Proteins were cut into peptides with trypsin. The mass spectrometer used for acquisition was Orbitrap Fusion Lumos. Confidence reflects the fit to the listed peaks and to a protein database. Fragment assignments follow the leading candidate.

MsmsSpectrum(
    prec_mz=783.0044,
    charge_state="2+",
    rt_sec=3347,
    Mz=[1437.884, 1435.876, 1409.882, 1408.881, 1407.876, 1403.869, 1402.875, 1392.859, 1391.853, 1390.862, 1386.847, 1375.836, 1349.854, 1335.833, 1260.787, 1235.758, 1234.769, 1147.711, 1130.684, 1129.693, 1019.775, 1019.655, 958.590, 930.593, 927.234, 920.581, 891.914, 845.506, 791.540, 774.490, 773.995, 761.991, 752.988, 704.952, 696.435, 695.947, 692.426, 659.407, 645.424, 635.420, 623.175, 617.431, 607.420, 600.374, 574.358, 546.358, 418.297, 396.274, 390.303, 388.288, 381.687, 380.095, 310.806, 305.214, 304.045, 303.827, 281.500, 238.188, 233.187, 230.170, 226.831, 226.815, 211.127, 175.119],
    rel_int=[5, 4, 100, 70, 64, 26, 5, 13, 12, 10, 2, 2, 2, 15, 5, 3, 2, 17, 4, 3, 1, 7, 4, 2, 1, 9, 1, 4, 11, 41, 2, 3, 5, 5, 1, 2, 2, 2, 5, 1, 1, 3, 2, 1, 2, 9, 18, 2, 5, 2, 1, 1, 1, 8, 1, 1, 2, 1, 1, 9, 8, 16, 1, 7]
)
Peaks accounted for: y1 = 175.119 | cleaved tag = 305.214 | a1 = 390.303 | y4^2+ = 396.274 | b1 = 418.297 | b2 = 546.358 | y7^2+ = 574.358 | y2 = 607.420 | a3 = 617.431 | b3 = 645.424 | b7^2+ = 695.947 | precursor-18^2+ = 773.995 | precursor-17^2+ = 774.490 | y4 = 791.540 | b5 = 845.506 | y5 = 920.581 | a6 = 930.593 | b6 = 958.590 | y6 = 1019.655 | y7-18 = 1129.693 | y7-17 = 1130.684 | y7 = 1147.711
ID: (+304.21)-LQVEAIK(+304.21)R
Estimated probability: 0.99
Runners-up: n/a
Theoretical neutral mass: 1563.9958 Da
Precursor error: -1.0 ppm
Matched intensity: 29%
Bonds covered: 7 of 7
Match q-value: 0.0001
Measured neutral mass: 1563.994 Da
Residues the ladder does not order: none